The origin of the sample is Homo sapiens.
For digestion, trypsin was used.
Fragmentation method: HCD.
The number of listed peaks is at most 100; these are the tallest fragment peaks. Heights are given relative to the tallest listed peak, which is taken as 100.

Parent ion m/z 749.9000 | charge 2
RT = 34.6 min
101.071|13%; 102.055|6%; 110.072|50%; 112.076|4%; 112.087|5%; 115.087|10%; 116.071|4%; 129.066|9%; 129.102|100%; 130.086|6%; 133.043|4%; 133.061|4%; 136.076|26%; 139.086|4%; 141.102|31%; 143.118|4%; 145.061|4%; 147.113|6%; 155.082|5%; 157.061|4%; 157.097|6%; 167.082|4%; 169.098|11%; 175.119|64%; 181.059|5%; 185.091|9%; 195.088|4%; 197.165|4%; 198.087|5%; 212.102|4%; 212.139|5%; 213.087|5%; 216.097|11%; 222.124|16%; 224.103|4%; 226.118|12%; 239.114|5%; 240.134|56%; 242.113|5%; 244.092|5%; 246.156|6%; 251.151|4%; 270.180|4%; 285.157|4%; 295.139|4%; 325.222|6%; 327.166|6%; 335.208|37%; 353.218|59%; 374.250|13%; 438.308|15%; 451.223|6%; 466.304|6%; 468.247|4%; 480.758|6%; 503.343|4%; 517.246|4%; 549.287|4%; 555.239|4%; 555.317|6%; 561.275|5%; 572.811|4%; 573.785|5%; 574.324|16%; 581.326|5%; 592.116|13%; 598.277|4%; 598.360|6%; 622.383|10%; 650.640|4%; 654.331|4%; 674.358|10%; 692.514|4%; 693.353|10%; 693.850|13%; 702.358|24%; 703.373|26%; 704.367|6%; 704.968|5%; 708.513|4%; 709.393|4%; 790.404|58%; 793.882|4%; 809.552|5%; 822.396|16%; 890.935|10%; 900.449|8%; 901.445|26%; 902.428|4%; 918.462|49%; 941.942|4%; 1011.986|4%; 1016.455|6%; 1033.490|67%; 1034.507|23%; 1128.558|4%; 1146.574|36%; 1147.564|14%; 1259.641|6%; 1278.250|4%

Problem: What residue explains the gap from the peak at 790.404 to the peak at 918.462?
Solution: The residue mass of glutamine (Q) is 128.059, which matches the gap of 128.058.

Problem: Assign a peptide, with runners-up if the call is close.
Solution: [-17.0265]-QKILDQSEAEKAR (confidence 99%)

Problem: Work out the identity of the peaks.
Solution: 1033.490 is y9; 175.119 is y1; 353.218 is b3; 790.404 is y7; 240.134 is b2; 918.462 is y8; 335.208 is b3-H2O; 1146.574 is y10; 703.373 is y6; 901.445 is y8-NH3; 222.124 is b2-H2O; 574.324 is y5; 438.308 is a4; 374.250 is y3; 101.071 is immonium Q; 216.097 is QS internal; 900.449 is y8-H2O; 325.222 is a3; 1016.455 is y9-NH3; 246.156 is y2; 466.304 is b4; 451.223 is y8-NH3 2+; 102.055 is immonium E; 244.092 is DQ internal; 198.087 is QS-H2O internal; 581.326 is b5; 112.087 is immonium R-NH3; 573.785 is y10 2+; 212.139 is a2; 517.246 is y9 2+; 654.331 is b12-NH3 2+; 709.393 is b6; 1128.558 is y10-H2O

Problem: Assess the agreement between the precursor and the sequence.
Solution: The calculated m/z is 749.8966, so the error is +4.5 ppm.

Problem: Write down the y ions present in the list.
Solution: y1, y2, y3, y5, y6, y7, y8, y9 and y10.